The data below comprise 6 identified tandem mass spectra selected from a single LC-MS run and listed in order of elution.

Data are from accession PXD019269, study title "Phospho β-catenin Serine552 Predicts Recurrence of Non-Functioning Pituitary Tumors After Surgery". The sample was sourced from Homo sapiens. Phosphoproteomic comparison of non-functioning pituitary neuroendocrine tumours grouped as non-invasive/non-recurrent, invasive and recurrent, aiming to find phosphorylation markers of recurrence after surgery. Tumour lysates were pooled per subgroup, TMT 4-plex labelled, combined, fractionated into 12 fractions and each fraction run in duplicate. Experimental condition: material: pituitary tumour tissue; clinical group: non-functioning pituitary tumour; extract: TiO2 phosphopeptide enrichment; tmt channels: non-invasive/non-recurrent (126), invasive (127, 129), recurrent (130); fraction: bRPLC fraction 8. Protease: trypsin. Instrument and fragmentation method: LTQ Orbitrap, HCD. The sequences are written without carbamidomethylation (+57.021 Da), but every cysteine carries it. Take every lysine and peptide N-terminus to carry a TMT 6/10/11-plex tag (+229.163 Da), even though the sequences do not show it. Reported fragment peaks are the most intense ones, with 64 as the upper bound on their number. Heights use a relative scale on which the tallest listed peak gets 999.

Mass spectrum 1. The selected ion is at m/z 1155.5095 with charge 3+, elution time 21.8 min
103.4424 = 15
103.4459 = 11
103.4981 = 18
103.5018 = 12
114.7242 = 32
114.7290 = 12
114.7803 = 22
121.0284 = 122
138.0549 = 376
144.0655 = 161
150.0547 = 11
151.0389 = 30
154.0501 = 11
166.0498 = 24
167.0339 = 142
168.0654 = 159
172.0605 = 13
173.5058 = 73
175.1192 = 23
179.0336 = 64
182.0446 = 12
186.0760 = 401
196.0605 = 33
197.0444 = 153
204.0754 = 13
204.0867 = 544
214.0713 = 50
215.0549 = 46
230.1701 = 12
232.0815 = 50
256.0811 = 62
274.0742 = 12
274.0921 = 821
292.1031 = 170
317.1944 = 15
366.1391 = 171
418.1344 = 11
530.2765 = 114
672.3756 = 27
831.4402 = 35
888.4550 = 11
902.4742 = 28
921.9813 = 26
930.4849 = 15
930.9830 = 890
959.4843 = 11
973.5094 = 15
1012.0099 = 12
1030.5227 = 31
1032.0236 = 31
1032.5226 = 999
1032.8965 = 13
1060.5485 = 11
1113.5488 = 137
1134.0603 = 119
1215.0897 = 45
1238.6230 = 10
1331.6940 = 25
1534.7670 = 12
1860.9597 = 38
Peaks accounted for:
m/z 175.1192: y1 +R
m/z 317.1944: y3 +AA
m/z 672.3756: y6 +QQV
m/z 888.4550: y8 +SE
m/z 959.4843: y9 +A
m/z 1030.5227: y10 +A
m/z 1331.6940: y13 +STI
m/z 530.2765: b3 +GQD
m/z 831.4402: b6 +STI
m/z 902.4742: b7 +A
m/z 973.5094: b8 +A
m/z 1060.5485: b9 +S
m/z 138.0549: HexNAc fragment oxonium
m/z 144.0655: HexNAc fragment oxonium
m/z 168.0654: HexNAc-2H2O oxonium
m/z 186.0760: HexNAc-H2O oxonium
m/z 204.0867: HexNAc oxonium
m/z 274.0921: NeuAc-H2O oxonium
m/z 292.1031: NeuAc oxonium
m/z 366.1391: HexHexNAc oxonium
m/z 930.9830: Y0++
m/z 1032.5226: Y1++
m/z 1860.9597: Y0
m/z 230.1701: whole tag
Rank 1: GQDSTIAASEQQVAAR plus O-linked sugar of composition HexNAc2Hex2NeuAc3 (+1603.551 Da), site not determined
Probability correct: 0.90
Could also be: none

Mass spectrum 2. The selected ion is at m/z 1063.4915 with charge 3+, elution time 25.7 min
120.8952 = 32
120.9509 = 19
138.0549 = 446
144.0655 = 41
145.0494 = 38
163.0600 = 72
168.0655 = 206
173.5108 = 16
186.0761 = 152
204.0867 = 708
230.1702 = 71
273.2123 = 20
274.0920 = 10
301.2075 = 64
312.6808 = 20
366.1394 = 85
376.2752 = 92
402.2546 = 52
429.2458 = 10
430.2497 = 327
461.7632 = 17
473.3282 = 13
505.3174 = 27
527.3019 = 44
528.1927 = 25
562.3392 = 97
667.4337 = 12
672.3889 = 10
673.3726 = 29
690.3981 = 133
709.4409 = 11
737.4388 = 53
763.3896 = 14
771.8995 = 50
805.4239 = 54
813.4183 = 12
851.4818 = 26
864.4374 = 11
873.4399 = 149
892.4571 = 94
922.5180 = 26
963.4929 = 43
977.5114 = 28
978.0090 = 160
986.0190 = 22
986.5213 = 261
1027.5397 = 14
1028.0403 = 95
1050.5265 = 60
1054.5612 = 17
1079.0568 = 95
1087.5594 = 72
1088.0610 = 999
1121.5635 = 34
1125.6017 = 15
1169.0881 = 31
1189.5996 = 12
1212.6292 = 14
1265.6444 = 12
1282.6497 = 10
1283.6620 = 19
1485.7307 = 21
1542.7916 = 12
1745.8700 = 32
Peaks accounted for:
m/z 376.2752: y1 +K
m/z 505.3174: y2 +E
m/z 562.3392: y3 +G
m/z 690.3981: y4 +Q
m/z 805.4239: y5 +D
m/z 892.4571: y6 +S
m/z 963.4929: y7 +A
m/z 1050.5265: y8 +S
m/z 1121.5635: y9 +A
m/z 1542.7916: y13
m/z 771.8995: y13++
m/z 301.2075: b1 +A
m/z 430.2497: b2 +E
m/z 527.3019: b3 +P
m/z 737.4388: b5 +PL
m/z 851.4818: b6 +N
m/z 922.5180: b7 +A
m/z 1282.6497: b11
m/z 672.3889: y4-H2O
m/z 673.3726: y4-NH3
m/z 763.3896: y13-NH3++
m/z 273.2123: a1
m/z 402.2546: a2
m/z 709.4409: a5
m/z 138.0549: HexNAc fragment oxonium
m/z 144.0655: HexNAc fragment oxonium
m/z 168.0655: HexNAc-2H2O oxonium
m/z 186.0761: HexNAc-H2O oxonium
m/z 204.0867: HexNAc oxonium
m/z 366.1394: HexHexNAc oxonium
m/z 528.1927: Hex2HexNAc oxonium
m/z 986.5213: Y0++
m/z 1088.0610: Y1++
m/z 1189.5996: Y2++
m/z 230.1702: whole tag
Rank 1: AEPPLN(HexNAc2Hex5)ASASDQGEK
Probability correct: 0.90
Could also be: none
Calculated mass: 3187.4543 Da | Taxon: Homo sapiens

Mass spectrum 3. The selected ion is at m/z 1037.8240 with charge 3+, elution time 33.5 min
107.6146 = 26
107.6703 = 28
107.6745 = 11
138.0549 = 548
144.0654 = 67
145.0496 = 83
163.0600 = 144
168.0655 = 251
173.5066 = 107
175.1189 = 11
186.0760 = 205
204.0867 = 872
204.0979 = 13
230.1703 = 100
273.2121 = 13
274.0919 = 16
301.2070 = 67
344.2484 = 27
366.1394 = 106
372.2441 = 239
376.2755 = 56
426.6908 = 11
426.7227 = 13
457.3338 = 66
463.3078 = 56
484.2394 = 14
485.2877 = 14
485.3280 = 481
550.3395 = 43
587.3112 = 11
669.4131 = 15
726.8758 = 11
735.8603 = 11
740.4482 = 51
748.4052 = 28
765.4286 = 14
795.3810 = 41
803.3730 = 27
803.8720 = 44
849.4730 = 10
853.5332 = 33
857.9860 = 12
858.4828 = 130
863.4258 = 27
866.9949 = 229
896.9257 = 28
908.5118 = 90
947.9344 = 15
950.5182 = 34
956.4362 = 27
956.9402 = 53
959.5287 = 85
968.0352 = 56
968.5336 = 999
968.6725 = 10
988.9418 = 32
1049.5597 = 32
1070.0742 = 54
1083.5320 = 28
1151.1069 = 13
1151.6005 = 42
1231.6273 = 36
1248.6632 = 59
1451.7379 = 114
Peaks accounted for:
m/z 376.2755: y1 +K
m/z 463.3078: y2 +S
m/z 550.3395: y3 +S
m/z 765.4286: y5 +TN
m/z 1151.6005: y9
m/z 1248.6632: y10 +P
m/z 301.2070: b1 +A
m/z 372.2441: b2 +A
m/z 485.3280: b3 +I
m/z 669.4131: b5 +PS
m/z 740.4482: b6 +A
m/z 853.5332: b7 +L
m/z 748.4052: y5-NH3
m/z 863.4258: y6-NH3
m/z 1231.6273: y10-NH3
m/z 273.2121: a1
m/z 344.2484: a2
m/z 457.3338: a3
m/z 138.0549: HexNAc fragment oxonium
m/z 144.0654: HexNAc fragment oxonium
m/z 168.0655: HexNAc-2H2O oxonium
m/z 186.0760: HexNAc-H2O oxonium
m/z 204.0867: HexNAc oxonium
m/z 366.1394: HexHexNAc oxonium
m/z 866.9949: Y0++
m/z 968.5336: Y1++
m/z 1070.0742: Y2++
m/z 1151.1069: Y3++
m/z 484.2394: int(PSALD)
m/z 230.1703: whole tag
Rank 1: AAIPSALDTN(HexNAc2Hex6)SSK
Probability correct: 0.90
Could also be: none
Calculated mass: 3110.4529 Da | Taxon: Homo sapiens

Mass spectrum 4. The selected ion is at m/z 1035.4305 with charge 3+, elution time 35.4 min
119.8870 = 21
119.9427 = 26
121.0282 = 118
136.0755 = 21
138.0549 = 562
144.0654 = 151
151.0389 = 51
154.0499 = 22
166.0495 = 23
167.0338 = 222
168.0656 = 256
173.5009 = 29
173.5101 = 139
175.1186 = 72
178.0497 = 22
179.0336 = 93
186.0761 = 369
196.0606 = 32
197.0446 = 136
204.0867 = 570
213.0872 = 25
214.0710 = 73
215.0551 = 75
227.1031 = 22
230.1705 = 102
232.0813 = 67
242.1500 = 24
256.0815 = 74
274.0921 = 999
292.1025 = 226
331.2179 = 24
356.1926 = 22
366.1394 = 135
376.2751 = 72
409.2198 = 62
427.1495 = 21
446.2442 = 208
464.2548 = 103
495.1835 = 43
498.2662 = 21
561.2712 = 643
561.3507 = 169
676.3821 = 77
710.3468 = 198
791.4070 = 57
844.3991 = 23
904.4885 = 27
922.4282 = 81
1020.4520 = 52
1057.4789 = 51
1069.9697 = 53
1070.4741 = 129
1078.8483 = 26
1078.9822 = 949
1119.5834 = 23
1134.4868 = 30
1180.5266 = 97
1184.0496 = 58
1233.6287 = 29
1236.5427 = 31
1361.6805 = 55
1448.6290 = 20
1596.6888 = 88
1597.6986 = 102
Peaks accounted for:
m/z 175.1186: y1 +R
m/z 409.2198: y3 +FS
m/z 710.3468: y6 +TAE
m/z 922.4282: y8 +PD
m/z 1596.6888: y14
m/z 331.2179: b1 +T
m/z 446.2442: b2 +D
m/z 561.2712: b3 +D
m/z 1020.4520: b7
m/z 1134.4868: b8 +N
m/z 138.0549: HexNAc fragment oxonium
m/z 144.0654: HexNAc fragment oxonium
m/z 168.0656: HexNAc-2H2O oxonium
m/z 186.0761: HexNAc-H2O oxonium
m/z 204.0867: HexNAc oxonium
m/z 274.0921: NeuAc-H2O oxonium
m/z 292.1025: NeuAc oxonium
m/z 366.1394: HexHexNAc oxonium
m/z 1078.9822: Y0++
m/z 1180.5266: Y1++
m/z 213.0872: int(PD)
m/z 230.1705: whole tag
m/z 1597.6986: y14 isotope
Rank 1: TDDGCLENTPDTAEFSR plus O-linked sugar of composition HexNAc1Hex1NeuAc2 (+947.323 Da), site not determined
Probability correct: 0.90
Could also be: none

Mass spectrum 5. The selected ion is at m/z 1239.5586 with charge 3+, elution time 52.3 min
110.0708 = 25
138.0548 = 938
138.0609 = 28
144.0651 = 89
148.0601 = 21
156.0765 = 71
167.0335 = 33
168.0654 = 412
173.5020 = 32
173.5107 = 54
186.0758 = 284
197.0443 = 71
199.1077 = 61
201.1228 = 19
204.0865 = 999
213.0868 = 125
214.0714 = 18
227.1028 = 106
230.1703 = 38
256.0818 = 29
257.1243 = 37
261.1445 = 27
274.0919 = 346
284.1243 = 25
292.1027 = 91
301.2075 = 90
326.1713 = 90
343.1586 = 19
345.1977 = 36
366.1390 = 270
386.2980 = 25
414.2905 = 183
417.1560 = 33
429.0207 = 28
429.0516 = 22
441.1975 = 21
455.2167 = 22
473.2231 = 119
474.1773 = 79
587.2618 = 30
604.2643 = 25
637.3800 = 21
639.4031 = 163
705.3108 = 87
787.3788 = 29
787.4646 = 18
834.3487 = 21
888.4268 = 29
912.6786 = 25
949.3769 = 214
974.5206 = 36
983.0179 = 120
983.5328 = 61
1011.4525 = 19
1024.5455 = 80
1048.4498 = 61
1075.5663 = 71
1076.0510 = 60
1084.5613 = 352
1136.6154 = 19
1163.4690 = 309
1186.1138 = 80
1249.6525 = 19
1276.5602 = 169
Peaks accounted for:
m/z 156.0765: y1 +H
m/z 257.1243: y2 +T
m/z 417.1560: y3 +C
m/z 474.1773: y4 +G
m/z 587.2618: y5 +L
m/z 787.3788: y7 +SL
m/z 888.4268: y8 +T
m/z 301.2075: b1 +A
m/z 414.2905: b2 +L
m/z 639.4031: b4 +PQ
m/z 386.2980: a2
m/z 138.0548: HexNAc fragment oxonium
m/z 144.0651: HexNAc fragment oxonium
m/z 168.0654: HexNAc-2H2O oxonium
m/z 186.0758: HexNAc-H2O oxonium
m/z 204.0865: HexNAc oxonium
m/z 274.0919: NeuAc-H2O oxonium
m/z 292.1027: NeuAc oxonium
m/z 366.1390: HexHexNAc oxonium
m/z 983.0179: Y0++
m/z 1084.5613: Y1++
m/z 1186.1138: Y2++
m/z 201.1228: int(VT)
m/z 110.0708: immonium H
m/z 230.1703: whole tag
Rank 1: ALPQPQN(HexNAc4Hex4NeuAc1)VTSLLGCTH
Probability correct: 0.90
Could also be: none
Calculated mass: 3715.6594 Da | Taxon: Homo sapiens

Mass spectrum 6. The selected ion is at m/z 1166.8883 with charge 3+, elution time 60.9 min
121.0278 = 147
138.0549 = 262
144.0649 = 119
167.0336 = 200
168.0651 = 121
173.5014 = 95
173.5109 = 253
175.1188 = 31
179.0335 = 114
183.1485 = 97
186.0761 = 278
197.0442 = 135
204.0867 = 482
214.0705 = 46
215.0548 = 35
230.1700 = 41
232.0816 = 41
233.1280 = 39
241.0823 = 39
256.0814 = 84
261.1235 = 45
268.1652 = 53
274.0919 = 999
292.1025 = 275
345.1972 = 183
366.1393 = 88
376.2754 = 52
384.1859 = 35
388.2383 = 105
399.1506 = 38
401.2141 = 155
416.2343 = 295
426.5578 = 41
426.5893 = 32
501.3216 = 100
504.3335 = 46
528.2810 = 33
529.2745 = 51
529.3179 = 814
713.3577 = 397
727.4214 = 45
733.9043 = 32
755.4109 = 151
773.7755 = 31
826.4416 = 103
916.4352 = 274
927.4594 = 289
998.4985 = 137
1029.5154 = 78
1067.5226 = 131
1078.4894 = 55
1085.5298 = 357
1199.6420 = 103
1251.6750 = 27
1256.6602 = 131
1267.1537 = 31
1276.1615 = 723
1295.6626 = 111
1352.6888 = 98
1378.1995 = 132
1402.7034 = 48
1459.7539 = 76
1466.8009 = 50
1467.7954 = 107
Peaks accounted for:
m/z 175.1188: y1 +R
m/z 401.2141: y3 +PE
m/z 529.2745: y5 +GA
m/z 713.3577: y7 +PS
m/z 826.4416: y8 +L
m/z 1199.6420: y11 +PYL
m/z 1256.6602: y12 +G
m/z 1466.8009: y14 +PL
m/z 733.9043: y14++
m/z 345.1972: b1 +D
m/z 416.2343: b2 +A
m/z 529.3179: b3 +L
m/z 755.4109: b5 +PE
m/z 927.4594: b7 +GD
m/z 998.4985: b8 +A
m/z 1085.5298: b9 +S
m/z 1295.6626: b11 +PL
m/z 1352.6888: b12 +G
m/z 384.1859: y3-NH3
m/z 1067.5226: b9-H2O
m/z 388.2383: a2
m/z 501.3216: a3
m/z 727.4214: a5
m/z 138.0549: HexNAc fragment oxonium
m/z 144.0649: HexNAc fragment oxonium
m/z 168.0651: HexNAc-2H2O oxonium
m/z 186.0761: HexNAc-H2O oxonium
m/z 204.0867: HexNAc oxonium
m/z 274.0919: NeuAc-H2O oxonium
m/z 292.1025: NeuAc oxonium
m/z 366.1393: HexHexNAc oxonium
m/z 1276.1615: Y0++
m/z 233.1280: int(PY-CO)
m/z 261.1235: int(PY)
m/z 268.1652: int(PLG)
m/z 399.1506: int(PEGD)
m/z 528.2810: int(PLGPY)
m/z 230.1700: whole tag
Rank 1: DALPEGDASPLGPYLLPSGAPER with O-linked sugar of composition HexNAc1Hex1NeuAc2 (+947.323 Da); the site is not settled
Probability correct: 0.90
Could also be: none